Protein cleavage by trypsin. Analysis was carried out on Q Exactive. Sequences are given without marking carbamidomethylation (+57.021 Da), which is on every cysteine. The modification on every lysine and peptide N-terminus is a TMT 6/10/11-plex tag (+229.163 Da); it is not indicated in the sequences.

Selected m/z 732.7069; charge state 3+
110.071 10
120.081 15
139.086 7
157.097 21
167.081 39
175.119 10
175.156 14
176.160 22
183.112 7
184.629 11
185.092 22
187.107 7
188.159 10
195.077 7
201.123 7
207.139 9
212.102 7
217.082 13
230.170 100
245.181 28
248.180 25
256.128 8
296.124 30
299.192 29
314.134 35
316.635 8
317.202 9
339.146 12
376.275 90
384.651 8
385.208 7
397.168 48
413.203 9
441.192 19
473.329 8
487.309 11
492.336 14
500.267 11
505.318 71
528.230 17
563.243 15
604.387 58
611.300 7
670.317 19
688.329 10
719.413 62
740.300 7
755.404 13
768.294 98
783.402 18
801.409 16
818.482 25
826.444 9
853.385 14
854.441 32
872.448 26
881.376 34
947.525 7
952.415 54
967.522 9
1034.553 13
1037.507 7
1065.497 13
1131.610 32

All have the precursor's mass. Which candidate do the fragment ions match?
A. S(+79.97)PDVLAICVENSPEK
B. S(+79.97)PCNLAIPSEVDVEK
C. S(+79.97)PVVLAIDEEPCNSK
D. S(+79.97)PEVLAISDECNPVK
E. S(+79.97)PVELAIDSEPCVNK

S(+79.97)PCNLAIPSEVDVEK, option B.

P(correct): 99%
Annotation:
ion	m/z
y1 +K	376.275
y2 +E	505.318
y3 +V	604.387
y4 +D	719.413
y5 +V	818.482
y6 +E	947.525
y7 +S	1034.553
y8 +P	1131.610
b1 +S(+79.97)	397.168
b4 +PCN	768.294
b5 +L	881.376
b6 +A	952.415
b7 +I	1065.497
y2-H2O	487.309
b4-H3PO4	670.317
b5-H3PO4	783.402
b6-H3PO4	854.441
b7-H3PO4	967.522
a4	740.300
a5	853.385
a7	1037.507
internal PS-CO	157.097
internal PS-H2O	167.081
internal PS	185.092
internal SE	217.082
internal PSE-H2O	296.124
internal PSE	314.134
internal PSEV	413.203
internal PSEVD	528.230
whole tag	230.170